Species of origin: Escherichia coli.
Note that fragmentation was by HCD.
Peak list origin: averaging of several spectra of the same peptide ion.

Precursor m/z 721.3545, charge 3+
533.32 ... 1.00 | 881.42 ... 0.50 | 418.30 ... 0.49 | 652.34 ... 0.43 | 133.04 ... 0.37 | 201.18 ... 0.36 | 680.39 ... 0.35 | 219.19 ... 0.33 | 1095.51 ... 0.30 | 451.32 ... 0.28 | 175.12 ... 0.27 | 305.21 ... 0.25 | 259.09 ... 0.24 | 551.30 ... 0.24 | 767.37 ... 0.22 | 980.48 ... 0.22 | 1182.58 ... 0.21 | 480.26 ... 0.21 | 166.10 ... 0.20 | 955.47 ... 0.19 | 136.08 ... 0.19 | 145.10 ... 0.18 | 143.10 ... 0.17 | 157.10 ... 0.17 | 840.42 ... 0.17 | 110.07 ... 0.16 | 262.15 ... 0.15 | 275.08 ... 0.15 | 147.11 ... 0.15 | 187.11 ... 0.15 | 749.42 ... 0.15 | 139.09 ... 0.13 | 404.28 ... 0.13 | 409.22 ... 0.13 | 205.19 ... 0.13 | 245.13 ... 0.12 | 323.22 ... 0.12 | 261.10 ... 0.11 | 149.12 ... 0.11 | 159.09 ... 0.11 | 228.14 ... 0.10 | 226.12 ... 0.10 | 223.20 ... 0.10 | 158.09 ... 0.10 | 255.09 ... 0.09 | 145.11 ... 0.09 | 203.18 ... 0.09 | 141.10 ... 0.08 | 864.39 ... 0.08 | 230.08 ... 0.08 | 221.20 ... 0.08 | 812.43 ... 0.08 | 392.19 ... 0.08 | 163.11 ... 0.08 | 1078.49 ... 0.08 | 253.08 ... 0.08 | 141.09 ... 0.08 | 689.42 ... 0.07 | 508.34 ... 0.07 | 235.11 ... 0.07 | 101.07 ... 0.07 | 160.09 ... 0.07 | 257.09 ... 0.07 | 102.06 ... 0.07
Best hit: (itraq8)-LDFC(cam)NLDVNDTAAFSR
Estimated probability: 0.99
Theoretical neutral mass: 2161.0417 Da | Share of listed intensity explained: 56% | Bonds covered: 14 of 15 | Taxon: Escherichia coli
Annotation:
b2 533.32
y8 881.42
b1 418.30
y6 652.34
Imm-C(cam) 133.04
b3 680.39
y10 1095.51
y1 175.12
whole tag 305.21
y5 551.30
y7 767.37
y9 980.48
b7 1182.58
y4 480.26
b4 840.42
y2 262.15
int C(cam)N 275.08
y3 409.22
y2-NH3 245.13
int NL 228.14
y1-NH3 158.09
y8-NH3 864.39
int ND 230.08
a4 812.43
y3-NH3 392.19
y10-NH3 1078.49
int FS 235.11